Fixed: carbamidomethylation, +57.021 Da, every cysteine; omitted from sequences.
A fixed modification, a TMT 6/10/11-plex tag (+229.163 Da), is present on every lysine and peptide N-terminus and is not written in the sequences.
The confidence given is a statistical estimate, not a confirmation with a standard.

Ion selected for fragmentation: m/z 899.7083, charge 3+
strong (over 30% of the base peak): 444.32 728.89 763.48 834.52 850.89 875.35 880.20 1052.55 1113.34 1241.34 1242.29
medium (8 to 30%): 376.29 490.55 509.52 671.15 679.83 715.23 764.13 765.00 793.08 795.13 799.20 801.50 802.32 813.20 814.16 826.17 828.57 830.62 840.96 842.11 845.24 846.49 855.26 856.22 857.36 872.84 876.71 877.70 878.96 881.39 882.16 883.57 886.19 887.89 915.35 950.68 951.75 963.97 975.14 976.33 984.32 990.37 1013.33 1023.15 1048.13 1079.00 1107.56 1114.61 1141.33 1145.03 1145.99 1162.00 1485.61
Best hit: EESS(ph)ELEQPFAQDTS(ph)SVGPDR
Reliability: very weak, 25%
Competing matches: EES(ph)SELEQPFAQDTS(ph)SVGPDR (very weak, 25%); EESS(ph)ELEQPFAQDTSS(ph)VGPDR (very weak, 20%); EES(ph)SELEQPFAQDTSS(ph)VGPDR (very weak, 15%); another sequence or form (very weak, 15%)
Assignments for the leading candidate:
444.32,y4
728.89,y13++
793.08,y14++
915.35,y9-H3PO4
950.68,b14++
984.32,b6
1013.33,y9
1113.34,b7
1141.33,y10
1241.34,b8
1242.29,b8 M+1
1485.61,b10

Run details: Material from Homo sapiens was analysed. Conditions of this sample: strain: HEK293T; material: cells; extract: phosphopeptide enrichment (Fe-NTA); fraction: 2. The peptides result from digestion with trypsin. The peptide ions were fragmented by CID; the mass spectrometer was Orbitrap Fusion Lumos. MS2 resolution: low (0.5 m/z tolerance).